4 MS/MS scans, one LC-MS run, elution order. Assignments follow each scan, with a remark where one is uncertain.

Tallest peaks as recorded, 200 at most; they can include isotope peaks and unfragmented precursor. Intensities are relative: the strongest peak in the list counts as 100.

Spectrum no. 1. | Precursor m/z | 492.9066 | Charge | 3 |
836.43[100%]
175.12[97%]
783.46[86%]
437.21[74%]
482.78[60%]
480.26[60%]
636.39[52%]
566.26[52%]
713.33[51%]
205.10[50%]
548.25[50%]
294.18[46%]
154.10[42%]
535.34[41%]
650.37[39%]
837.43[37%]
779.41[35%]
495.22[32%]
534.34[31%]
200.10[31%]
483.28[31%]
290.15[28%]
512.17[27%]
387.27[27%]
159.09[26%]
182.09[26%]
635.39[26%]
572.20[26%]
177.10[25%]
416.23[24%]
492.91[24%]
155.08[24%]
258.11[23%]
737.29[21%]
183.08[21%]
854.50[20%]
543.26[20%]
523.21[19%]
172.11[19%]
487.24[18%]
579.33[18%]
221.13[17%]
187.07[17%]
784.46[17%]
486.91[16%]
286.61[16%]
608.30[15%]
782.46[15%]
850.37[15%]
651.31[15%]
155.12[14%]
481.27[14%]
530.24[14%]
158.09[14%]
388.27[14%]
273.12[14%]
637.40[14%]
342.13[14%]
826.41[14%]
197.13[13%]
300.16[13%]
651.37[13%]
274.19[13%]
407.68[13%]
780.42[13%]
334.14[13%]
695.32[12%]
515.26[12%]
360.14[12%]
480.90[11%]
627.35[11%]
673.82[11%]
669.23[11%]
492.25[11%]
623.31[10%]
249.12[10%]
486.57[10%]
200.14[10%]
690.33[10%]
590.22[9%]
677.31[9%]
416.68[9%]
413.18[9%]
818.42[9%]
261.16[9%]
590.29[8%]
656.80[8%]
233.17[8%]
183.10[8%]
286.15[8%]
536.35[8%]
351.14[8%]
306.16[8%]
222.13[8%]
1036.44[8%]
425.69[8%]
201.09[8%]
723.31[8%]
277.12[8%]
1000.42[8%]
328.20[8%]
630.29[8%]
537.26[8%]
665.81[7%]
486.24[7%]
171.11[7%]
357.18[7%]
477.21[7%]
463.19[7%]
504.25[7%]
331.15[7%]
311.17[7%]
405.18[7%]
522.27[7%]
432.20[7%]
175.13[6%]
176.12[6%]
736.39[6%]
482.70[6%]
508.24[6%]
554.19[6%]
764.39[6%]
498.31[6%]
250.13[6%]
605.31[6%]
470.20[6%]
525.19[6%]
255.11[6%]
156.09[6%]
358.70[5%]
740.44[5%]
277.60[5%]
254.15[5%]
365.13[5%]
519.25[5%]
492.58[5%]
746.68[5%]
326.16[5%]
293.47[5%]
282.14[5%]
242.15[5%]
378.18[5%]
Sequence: no reliable match

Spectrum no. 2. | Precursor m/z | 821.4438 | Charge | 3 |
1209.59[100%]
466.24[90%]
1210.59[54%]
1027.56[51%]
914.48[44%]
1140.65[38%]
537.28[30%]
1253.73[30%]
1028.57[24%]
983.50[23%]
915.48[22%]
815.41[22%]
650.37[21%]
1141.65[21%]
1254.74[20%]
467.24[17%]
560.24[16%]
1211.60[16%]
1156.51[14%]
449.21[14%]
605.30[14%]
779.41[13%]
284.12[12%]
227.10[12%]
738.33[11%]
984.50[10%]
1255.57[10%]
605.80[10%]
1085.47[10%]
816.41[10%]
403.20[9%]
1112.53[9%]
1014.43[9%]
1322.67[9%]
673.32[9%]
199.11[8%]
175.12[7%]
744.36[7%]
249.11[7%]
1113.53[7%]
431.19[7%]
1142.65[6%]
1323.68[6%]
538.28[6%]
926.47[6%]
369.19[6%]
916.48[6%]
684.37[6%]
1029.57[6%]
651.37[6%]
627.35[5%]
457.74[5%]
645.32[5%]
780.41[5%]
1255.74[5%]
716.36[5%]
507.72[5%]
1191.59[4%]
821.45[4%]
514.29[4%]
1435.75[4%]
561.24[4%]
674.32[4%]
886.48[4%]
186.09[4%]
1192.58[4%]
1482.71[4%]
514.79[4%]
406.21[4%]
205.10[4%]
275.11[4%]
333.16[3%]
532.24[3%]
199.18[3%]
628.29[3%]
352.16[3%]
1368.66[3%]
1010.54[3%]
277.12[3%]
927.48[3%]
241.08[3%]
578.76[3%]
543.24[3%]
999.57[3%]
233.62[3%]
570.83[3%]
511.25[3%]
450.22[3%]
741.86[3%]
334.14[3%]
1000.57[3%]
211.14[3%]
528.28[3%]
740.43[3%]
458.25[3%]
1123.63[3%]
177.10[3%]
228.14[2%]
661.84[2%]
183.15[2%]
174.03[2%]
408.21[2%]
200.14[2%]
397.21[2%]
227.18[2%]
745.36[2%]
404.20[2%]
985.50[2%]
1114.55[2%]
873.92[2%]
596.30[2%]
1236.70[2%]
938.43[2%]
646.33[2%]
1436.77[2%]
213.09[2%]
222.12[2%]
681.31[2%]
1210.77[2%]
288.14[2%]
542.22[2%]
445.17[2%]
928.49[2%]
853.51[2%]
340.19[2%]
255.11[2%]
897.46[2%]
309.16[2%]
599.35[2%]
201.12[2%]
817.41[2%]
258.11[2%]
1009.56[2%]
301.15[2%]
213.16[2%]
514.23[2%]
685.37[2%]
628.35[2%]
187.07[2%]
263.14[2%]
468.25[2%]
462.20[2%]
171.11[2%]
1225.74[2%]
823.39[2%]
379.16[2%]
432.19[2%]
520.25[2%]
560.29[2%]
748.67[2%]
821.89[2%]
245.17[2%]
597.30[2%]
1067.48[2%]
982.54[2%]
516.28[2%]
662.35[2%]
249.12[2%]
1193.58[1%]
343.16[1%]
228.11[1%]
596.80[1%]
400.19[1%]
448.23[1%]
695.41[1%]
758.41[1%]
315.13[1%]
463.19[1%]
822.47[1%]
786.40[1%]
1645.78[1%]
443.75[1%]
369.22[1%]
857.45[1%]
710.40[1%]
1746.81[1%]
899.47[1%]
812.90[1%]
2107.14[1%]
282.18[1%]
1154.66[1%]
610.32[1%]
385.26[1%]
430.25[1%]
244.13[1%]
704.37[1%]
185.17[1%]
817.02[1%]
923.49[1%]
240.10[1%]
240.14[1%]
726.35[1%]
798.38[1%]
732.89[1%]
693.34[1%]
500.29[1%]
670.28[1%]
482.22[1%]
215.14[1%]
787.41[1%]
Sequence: KGDLNVGMVLILPEGFELAPPD[Dehydrated]R, probability 0.90
Molecular formula: C112H180N28O32S
Calculated monoisotopic mass: 2461.3039 Da
Taxon: Chlamydomonas reinhardtii
Stretches of unproven order: K1-D3, L4-N5, P21-D22
What each peak is: 175.12 -> y1, 177.10 -> internal-GF-CO, 183.15 -> internal-LP-CO, 185.17 -> internal-VL-CO, 187.07 -> internal-EG, 199.11 -> b4-NH3(2+), 199.18 -> internal-LI-CO, 200.14 -> internal-LN-CO, 205.10 -> internal-GF, 211.14 -> internal-LP, 213.16 -> internal-VL, 227.10 -> internal-PE, 227.18 -> internal-LI, 228.11 -> internal-PE 13C, 228.14 -> internal-LN, 233.62 -> y4(2+), 249.12 -> internal-FE-CO, 255.11 -> y2-NH3, 277.12 -> internal-FE, 282.18 -> internal-LAP, 284.12 -> b3-NH3, 288.14 -> internal-VGM, 301.15 -> b3, 334.14 -> internal-EGF, 340.19 -> internal-LPE, 343.16 -> internal-DLN, 352.16 -> y3-NH3, 369.19 -> y3, 397.21 -> b4-NH3, 400.19 -> internal-GDLN, 408.21 -> b8(2+), 431.19 -> internal-PEGF, 432.19 -> internal-PEGF 13C, 448.23 -> y4-H2O, 449.21 -> y4-NH3, 450.22 -> y4-NH3 13C, 457.74 -> b9(2+), 458.25 -> b9(2+) 13C, 463.19 -> internal-EGFE, 466.24 -> y4, 467.24 -> y4 13C, 468.25 -> y4 13C2, 511.25 -> b5-NH3, 514.29 -> b10(2+), 514.79 -> b10(2+) 13C, 520.25 -> y5-NH3, 528.28 -> b5, 537.28 -> y5, 538.28 -> y5 13C, 560.24 -> internal-PEGFE, 561.24 -> internal-PEGFE 13C, 570.83 -> b11(2+), 596.30 -> y11-H2O(2+), 596.80 -> y11-H2O(2+) 13C, 597.30 -> y11-H2O(2+) 13C2, 599.35 -> a6, 605.30 -> y11(2+), 605.80 -> y11(2+) 13C, 610.32 -> b6-NH3, 627.35 -> b6, 628.35 -> b6 13C, 650.37 -> y6, 651.37 -> y6 13C, 661.84 -> y12(2+), 662.35 -> y12(2+) 13C, 673.32 -> internal-PEGFEL, 674.32 -> internal-PEGFEL 13C, 684.37 -> b7, 685.37 -> b7 13C, 779.41 -> y7, 780.41 -> y7 13C, 787.41 -> a8, 798.38 -> b8-NH3, 815.41 -> b8, 816.41 -> b8 13C, 817.41 -> b8 13C2, 886.48 -> a9, 897.46 -> b9-NH3, 914.48 -> b9, 915.48 -> b9 13C, 916.48 -> b9 13C2, 926.47 -> y8, 927.48 -> y8 13C, 928.49 -> y8 13C2, 983.50 -> y9, 984.50 -> y9 13C, 985.50 -> y9 13C2, 999.57 -> a10, 1000.57 -> a10 13C, 1009.56 -> b10-H2O, 1010.54 -> b10-NH3, 1027.56 -> b10, 1028.57 -> b10 13C, 1029.57 -> b10 13C2, 1112.53 -> y10, 1113.53 -> y10 13C, 1140.65 -> b11, 1141.65 -> b11 13C, 1142.65 -> b11 13C2, 1191.59 -> y11-H2O, 1192.58 -> y11-H2O 13C, 1193.58 -> y11-H2O 13C2, 1209.59 -> y11, 1210.59 -> y11 13C, 1211.60 -> y11 13C2, 1225.74 -> a12, 1236.70 -> b12-NH3, 1253.73 -> b12, 1254.74 -> b12 13C, 1255.74 -> b12 13C2, 1322.67 -> y12, 1323.68 -> y12 13C, 1435.75 -> y13, 1436.77 -> y13 13C

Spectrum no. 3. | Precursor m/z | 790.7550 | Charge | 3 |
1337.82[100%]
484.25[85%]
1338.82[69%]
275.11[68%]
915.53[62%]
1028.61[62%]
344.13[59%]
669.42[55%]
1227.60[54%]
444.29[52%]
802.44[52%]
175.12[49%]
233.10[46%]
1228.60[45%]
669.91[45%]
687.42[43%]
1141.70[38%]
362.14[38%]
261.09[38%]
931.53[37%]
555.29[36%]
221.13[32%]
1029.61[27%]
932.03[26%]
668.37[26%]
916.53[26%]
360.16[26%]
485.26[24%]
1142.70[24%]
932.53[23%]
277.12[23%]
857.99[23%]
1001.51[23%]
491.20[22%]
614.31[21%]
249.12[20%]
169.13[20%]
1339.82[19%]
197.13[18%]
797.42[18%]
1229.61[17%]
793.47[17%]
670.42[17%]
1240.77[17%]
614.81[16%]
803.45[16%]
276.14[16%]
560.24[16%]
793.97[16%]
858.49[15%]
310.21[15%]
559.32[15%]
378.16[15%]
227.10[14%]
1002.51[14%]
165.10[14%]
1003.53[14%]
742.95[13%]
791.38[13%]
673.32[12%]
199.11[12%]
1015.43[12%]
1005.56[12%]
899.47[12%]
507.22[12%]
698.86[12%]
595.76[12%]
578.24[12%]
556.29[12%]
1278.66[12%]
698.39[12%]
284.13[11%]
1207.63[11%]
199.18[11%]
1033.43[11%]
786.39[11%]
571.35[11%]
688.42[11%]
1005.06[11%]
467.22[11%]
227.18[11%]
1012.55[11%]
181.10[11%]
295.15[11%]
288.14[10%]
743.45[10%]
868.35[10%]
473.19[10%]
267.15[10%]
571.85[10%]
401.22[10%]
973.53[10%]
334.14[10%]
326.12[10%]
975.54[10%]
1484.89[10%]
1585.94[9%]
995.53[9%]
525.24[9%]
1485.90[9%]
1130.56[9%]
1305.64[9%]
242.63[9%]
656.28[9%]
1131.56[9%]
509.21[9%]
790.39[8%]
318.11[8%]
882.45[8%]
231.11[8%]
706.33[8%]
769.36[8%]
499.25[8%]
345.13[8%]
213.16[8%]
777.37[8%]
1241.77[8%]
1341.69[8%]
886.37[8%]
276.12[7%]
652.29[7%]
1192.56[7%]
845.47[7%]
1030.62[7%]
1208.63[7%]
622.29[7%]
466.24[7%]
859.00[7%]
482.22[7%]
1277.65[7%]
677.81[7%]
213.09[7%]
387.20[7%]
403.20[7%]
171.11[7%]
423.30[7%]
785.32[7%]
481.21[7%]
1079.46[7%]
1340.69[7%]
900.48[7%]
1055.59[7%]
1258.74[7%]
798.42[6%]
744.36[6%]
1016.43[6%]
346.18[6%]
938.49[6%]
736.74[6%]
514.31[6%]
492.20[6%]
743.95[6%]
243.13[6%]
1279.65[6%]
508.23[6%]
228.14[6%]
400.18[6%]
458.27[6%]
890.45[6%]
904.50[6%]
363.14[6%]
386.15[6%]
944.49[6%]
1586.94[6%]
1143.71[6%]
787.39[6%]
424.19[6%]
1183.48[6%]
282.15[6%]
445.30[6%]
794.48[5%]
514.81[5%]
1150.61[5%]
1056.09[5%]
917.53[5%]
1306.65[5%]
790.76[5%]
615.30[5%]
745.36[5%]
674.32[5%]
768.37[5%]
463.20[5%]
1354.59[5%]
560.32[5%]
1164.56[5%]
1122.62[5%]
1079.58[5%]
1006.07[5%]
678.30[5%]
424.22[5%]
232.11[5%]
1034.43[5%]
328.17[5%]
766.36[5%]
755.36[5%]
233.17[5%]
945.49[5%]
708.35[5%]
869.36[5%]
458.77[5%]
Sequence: M[Oxidation]P[Oxidation]TFFETFPVLLLDKDGIVR, probability 0.90
Molecular formula: C111H172N24O31S
Calculated monoisotopic mass: 2369.2341 Da
Taxon: Chlamydomonas reinhardtii
Stretches of unproven order: M1-P2, G17-V19
What each peak is: 169.13 -> internal-PV-CO, 171.11 -> internal-GI, 175.12 -> y1, 197.13 -> internal-PV, 199.18 -> internal-LL-CO, 213.16 -> internal-VL, 221.13 -> internal-TF-CO, 227.18 -> internal-LL, 231.11 -> internal-TF-H2O, 233.10 -> a2, 249.12 -> internal-TF, 261.09 -> b2, 267.15 -> internal-FF-CO, 277.12 -> internal-FE, 295.15 -> internal-FF, 310.21 -> internal-PVL, 328.17 -> internal-TFP-H2O, 334.14 -> a3, 344.13 -> b3-H2O, 345.13 -> b3-H2O 13C, 346.18 -> internal-TFP, 360.16 -> internal-FET-H2O, 362.14 -> b3, 363.14 -> b3 13C, 378.16 -> internal-FET, 423.30 -> internal-PVLL, 424.19 -> internal-FFE, 444.29 -> y4, 445.30 -> y4 13C, 458.27 -> y8(2+), 458.77 -> y8(2+) 13C, 481.21 -> a4, 491.20 -> b4-H2O, 492.20 -> b4-H2O 13C, 509.21 -> b4, 525.24 -> internal-TFFE, 559.32 -> y5, 560.32 -> y5 13C, 571.35 -> y10(2+), 571.85 -> y10(2+) 13C, 656.28 -> b5, 669.42 -> y12(2+), 669.91 -> y12(2+) 13C, 670.42 -> y12(2+) 13C2, 687.42 -> y6, 688.42 -> y6 13C, 742.95 -> y13(2+), 743.45 -> y13(2+) 13C, 743.95 -> y13(2+) 13C2, 785.32 -> b6, 790.76 -> precursor(3+), 793.47 -> y14(2+), 793.97 -> y14(2+) 13C, 794.48 -> y14(2+) 13C2, 802.44 -> y7, 803.45 -> y7 13C, 857.99 -> y15(2+), 858.49 -> y15(2+) 13C, 859.00 -> y15(2+) 13C2, 868.35 -> b7-H2O, 869.36 -> b7-H2O 13C, 886.37 -> b7, 915.53 -> y8, 916.53 -> y8 13C, 917.53 -> y8 13C2, 931.53 -> y16(2+), 932.03 -> y16(2+) 13C, 932.53 -> y16(2+) 13C2, 1005.06 -> y17(2+), 1005.56 -> y17(2+) 13C, 1006.07 -> y17(2+) 13C2, 1015.43 -> b8-H2O, 1016.43 -> b8-H2O 13C, 1028.61 -> y9, 1029.61 -> y9 13C, 1030.62 -> y9 13C2, 1033.43 -> b8, 1034.43 -> b8 13C, 1055.59 -> y18(2+), 1056.09 -> y18(2+) 13C, 1141.70 -> y10, 1142.70 -> y10 13C, 1143.71 -> y10 13C2, 1240.77 -> y11, 1241.77 -> y11 13C, 1337.82 -> y12, 1338.82 -> y12 13C, 1339.82 -> y12 13C2, 1484.89 -> y13, 1485.90 -> y13 13C, 1585.94 -> y14, 1586.94 -> y14 13C

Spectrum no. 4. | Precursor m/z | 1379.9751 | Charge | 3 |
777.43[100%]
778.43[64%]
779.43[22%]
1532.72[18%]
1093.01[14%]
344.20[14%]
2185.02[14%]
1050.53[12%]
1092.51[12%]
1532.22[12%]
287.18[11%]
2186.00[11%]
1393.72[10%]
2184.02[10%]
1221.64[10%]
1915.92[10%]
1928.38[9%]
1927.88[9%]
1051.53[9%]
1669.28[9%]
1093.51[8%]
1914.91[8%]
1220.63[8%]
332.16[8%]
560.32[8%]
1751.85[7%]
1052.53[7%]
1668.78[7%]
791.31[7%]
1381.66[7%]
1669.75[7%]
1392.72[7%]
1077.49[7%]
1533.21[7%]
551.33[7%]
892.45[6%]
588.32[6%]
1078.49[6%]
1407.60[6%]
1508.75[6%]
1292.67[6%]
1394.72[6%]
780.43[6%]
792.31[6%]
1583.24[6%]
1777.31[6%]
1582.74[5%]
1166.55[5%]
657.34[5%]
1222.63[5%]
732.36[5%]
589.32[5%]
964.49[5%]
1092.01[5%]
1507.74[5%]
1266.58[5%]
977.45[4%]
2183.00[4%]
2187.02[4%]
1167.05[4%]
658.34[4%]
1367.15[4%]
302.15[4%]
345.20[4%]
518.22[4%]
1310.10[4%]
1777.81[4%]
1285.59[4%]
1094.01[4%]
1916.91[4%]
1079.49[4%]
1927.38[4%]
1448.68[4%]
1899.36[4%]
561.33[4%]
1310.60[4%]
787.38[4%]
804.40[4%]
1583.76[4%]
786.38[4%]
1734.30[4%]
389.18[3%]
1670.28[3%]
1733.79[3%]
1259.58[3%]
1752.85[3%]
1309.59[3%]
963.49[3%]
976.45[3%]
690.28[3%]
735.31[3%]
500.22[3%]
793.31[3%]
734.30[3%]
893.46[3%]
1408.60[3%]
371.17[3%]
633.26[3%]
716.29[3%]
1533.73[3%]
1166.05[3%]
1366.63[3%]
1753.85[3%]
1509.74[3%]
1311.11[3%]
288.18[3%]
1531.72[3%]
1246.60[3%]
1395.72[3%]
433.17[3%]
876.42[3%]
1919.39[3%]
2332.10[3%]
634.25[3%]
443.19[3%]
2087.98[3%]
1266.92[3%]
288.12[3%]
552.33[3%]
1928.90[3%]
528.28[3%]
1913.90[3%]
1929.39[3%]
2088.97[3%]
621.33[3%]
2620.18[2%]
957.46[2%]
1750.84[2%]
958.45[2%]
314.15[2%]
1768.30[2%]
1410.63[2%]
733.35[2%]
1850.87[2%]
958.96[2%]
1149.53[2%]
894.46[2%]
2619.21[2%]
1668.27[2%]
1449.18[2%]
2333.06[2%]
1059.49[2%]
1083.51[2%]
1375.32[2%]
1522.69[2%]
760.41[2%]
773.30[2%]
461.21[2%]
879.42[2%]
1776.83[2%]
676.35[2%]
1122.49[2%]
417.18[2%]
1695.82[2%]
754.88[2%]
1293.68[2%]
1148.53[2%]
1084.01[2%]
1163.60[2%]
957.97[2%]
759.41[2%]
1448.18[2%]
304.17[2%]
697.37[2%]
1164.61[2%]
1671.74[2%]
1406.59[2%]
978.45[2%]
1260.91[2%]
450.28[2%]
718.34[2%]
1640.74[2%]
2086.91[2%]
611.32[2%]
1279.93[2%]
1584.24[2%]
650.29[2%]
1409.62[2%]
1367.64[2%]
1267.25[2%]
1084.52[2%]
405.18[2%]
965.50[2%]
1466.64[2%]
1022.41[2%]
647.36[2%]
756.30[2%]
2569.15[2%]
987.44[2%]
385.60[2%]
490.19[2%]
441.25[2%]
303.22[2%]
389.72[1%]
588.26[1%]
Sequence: [Delta:H(2)C(2)]-FLGPFSEGDTPAYLTGEFPGDYGWDTAGLSADPETFKR, probability 0.40
What each peak is: 287.18 -> b2, 288.12 -> internal-TGE, 288.18 -> b2 13C, 302.15 -> internal-GPF, 303.22 -> y2, 314.15 -> internal-PFS-H2O, 332.16 -> internal-PFS, 344.20 -> b3, 345.20 -> b3 13C, 389.18 -> internal-GPFS, 417.18 -> internal-FPGD, 433.17 -> internal-PGDY, 441.25 -> b4, 450.28 -> y3, 461.21 -> internal-PFSE, 490.19 -> internal-PGDYG, 518.22 -> internal-PFSEG, 551.33 -> y4, 552.33 -> y4 13C, 560.32 -> a5, 561.33 -> a5 13C, 588.32 -> b5, 589.32 -> b5 13C, 633.26 -> internal-PFSEGD, 657.34 -> b6-H2O, 658.34 -> b6-H2O 13C, 759.41 -> y6-H2O, 777.43 -> y6, 778.43 -> y6 13C, 779.43 -> y6 13C2, 780.43 -> y6 13C3, 786.38 -> b7-H2O, 787.38 -> b7-H2O 13C, 804.40 -> b7, 892.45 -> y7, 893.46 -> y7 13C, 894.46 -> y7 13C2, 957.46 -> y17(2+), 957.97 -> y17(2+) 13C, 963.49 -> y8, 976.45 -> b9, 1050.53 -> y9, 1051.53 -> y9 13C, 1052.53 -> y9 13C2, 1059.49 -> b10-H2O, 1077.49 -> b10, 1078.49 -> b10 13C, 1079.49 -> b10 13C2, 1083.51 -> y20-NH3(2+), 1084.01 -> y20-NH3(2+) 13C, 1084.52 -> y20-NH3(2+) 13C2, 1092.01 -> y20(2+), 1163.60 -> y10, 1164.61 -> y10 13C, 1220.63 -> y11, 1221.64 -> y11 13C, 1392.72 -> y13, 1393.72 -> y13 13C, 1394.72 -> y13 13C2, 1395.72 -> y13 13C3, 1507.74 -> y14, 1508.75 -> y14 13C, 1509.74 -> y14 13C2, 1522.69 -> y28-NH3(2+), 1750.84 -> y16, 1913.90 -> y17, 2183.00 -> y20, 2184.02 -> y20 13C, 2185.02 -> y20 13C2, 2186.00 -> y20 13C3

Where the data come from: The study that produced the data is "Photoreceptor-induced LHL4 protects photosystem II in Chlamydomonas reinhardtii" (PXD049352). The biological material was derived from Chlamydomonas reinhardtii. The digest was prepared with trypsin. Spectra were acquired on Orbitrap Exploris 480.